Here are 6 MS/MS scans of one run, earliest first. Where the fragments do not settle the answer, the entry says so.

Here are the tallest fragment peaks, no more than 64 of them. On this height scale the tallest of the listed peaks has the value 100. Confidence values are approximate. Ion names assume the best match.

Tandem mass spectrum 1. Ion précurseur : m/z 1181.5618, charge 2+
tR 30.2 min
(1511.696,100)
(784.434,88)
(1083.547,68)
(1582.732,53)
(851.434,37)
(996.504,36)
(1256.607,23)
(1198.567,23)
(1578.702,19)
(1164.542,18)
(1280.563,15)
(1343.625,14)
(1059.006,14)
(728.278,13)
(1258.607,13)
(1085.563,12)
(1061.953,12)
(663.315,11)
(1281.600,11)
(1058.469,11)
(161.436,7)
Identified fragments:
y14+	1511.70
y7+	784.43
y10+	1083.55
y15+	1582.73
b8+	851.43
y11+	1198.57
b15+	1578.70
b11+	1164.54
b6-H2O+	663.32
Putative IDs:
* FVGFTEVAPTDDPSDPEGTKPR (low, 60%)
Neutral mass: 2361.109 Da

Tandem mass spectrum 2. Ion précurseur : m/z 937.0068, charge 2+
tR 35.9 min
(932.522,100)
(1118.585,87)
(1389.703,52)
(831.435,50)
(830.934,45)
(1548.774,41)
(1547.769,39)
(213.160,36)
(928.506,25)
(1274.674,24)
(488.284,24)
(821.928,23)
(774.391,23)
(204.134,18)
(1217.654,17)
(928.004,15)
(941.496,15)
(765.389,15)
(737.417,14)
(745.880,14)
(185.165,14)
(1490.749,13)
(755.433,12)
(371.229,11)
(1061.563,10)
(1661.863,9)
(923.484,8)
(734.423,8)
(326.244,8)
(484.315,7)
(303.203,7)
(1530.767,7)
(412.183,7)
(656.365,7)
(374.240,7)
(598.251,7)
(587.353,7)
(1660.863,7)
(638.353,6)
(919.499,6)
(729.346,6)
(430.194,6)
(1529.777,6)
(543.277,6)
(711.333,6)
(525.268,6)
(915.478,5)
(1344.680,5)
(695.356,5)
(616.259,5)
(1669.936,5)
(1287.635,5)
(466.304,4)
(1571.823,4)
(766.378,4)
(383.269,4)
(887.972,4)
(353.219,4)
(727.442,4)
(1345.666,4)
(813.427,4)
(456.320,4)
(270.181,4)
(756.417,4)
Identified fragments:
y9+	932.52
y11+	1118.59
y14+	1389.70
y17++ 13C	831.44
y17++	830.93
y16+ 13C	1548.77
y16+	1547.77
b2+	213.16
precursor-H2O++ 13C	928.51
y13+	1274.67
y5+	488.28
y17-H2O++	821.93
y16++	774.39
y2+	204.13
y12+	1217.65
precursor-H2O++	928.00
b10+	941.50
y16-H2O++	765.39
b8-H2O+	737.42
y15++	745.88
a2+	185.17
y15+	1490.75
b8+	755.43
y10+	1061.56
y17+ 13C	1661.86
b10-H2O+	923.48
y7+	734.42
b3+	326.24
b5+	484.32
y3+	303.20
b7+	656.37
y4+	374.24
y6+	587.35
y17+	1660.86
b7-H2O+	638.35
y16-H2O+	1529.78
y14++	695.36
b5-H2O+	466.30
b4+	383.27
a5+	456.32
Putative IDs:
* VLIGTN(deam)GVGEPTFVNAVGK (very high, 99%)
Calculated mass: 1871.9993 Da | Cleavages seen: 15 of 18 | Protein's organism: Ferrimicrobium acidiphilum | Neutral mass: 1871.999 Da | Order not fixed by the main ion series: V1-L2, P11-T12, G18-K19

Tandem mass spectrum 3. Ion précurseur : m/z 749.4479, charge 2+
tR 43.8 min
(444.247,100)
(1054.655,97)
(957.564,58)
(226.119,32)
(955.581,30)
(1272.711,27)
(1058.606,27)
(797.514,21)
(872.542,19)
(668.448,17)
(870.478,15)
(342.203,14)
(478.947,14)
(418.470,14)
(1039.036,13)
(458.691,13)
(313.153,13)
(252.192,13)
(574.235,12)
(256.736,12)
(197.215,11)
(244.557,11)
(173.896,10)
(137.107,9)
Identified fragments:
y4+	444.25
b10+	1054.66
internal PQ	226.12
b9+	955.58
b7+	797.51
internal PQS	313.15
Putative IDs:
* KLETLLVSAVPQSL (low, 60%)
Neutral mass: 1496.881 Da

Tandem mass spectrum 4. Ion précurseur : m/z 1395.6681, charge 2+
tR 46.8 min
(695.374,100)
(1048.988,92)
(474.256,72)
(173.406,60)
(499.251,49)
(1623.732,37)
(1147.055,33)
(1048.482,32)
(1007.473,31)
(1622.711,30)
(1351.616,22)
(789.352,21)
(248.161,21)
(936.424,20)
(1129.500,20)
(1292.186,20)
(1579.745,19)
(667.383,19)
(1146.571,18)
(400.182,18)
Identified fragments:
b8+	695.37
y4+	474.26
b6+	499.25
y19++	1048.48
y9+	1007.47
y12+	1351.62
y7+	789.35
y2+	248.16
y8+	936.42
y14+	1579.75
Putative IDs:
* VGIGGDPVPGTNFIDC(cam)LAAFEADPETK (high, 90%)
Calculated mass: 2789.3218 Da | Cleavages seen: 9 of 26 | Protein's organism: Ferrimicrobium acidiphilum | Neutral mass: 2789.322 Da | Order not fixed by the main ion series: V1-D6, P7-V8, P9-F13, I14-D15, C16-A18, E21-D23, P24-E25, T26-K27

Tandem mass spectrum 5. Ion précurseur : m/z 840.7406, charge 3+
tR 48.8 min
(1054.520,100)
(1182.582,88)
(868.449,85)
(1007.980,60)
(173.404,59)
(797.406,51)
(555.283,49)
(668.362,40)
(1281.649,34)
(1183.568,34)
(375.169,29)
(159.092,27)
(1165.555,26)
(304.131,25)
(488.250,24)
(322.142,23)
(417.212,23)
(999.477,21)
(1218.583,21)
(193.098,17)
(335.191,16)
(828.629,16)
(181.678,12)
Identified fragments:
y9+	1054.52
y10+	1182.58
y8+	868.45
y17++	1007.98
y7+	797.41
y5+	555.28
y6+	668.36
y11+	1281.65
y3-H2O++	159.09
y10-NH3+	1165.56
b3-H2O+	304.13
b5-H2O+	488.25
b3+	322.14
b4-H2O+	417.21
y17-NH3++	999.48
a2+	193.10
y3+	335.19
Putative IDs:
* GYTIAPWATDYVQWAELGYTSK (high, 90%)
Calculated mass: 2519.2009 Da | Cleavages seen: 10 of 21 | Protein's organism: Ferrimicrobium acidiphilum | Neutral mass: 2519.200 Da | Order not fixed by the main ion series: G1-T3, I4-A5, P6-Y11, G18-Y19, T20-K22

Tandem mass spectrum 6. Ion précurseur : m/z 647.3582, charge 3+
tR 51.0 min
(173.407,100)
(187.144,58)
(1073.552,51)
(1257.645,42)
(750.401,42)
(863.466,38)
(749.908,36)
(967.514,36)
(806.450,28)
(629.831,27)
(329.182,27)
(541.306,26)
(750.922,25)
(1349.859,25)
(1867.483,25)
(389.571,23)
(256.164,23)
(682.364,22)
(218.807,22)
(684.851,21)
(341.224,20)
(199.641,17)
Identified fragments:
a2+	187.14
y8+	1073.55
y10+	1257.65
y14++	863.47
y12++	749.91
y13++	806.45
b3+	329.18
y5+	682.36
y11-NH3++	684.85
Putative IDs:
* TLNLLQAIQ(deam)VYIEHQR (high, 85%)
Calculated mass: 1939.0527 Da | Cleavages seen: 6 of 15 | Protein's organism: Ferrimicrobium acidiphilum | Neutral mass: 1939.053 Da | Order not fixed by the main ion series: T1-L2, L5-Q6, A7-I8, Q9-Y11, I12-R16

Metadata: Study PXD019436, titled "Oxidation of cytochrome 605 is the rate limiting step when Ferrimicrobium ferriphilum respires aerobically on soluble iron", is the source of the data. The biological source of the sample is Ferrimicrobium acidiphilum DSM 19497. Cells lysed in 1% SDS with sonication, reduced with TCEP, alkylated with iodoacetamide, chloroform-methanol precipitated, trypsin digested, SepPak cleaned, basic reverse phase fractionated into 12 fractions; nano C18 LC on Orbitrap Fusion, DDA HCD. Conditions of this sample: strain: DSM 19497; material: cells. Proteolytic enzyme: trypsin. The instrument in this experiment was Orbitrap Fusion; ions were fragmented by HCD.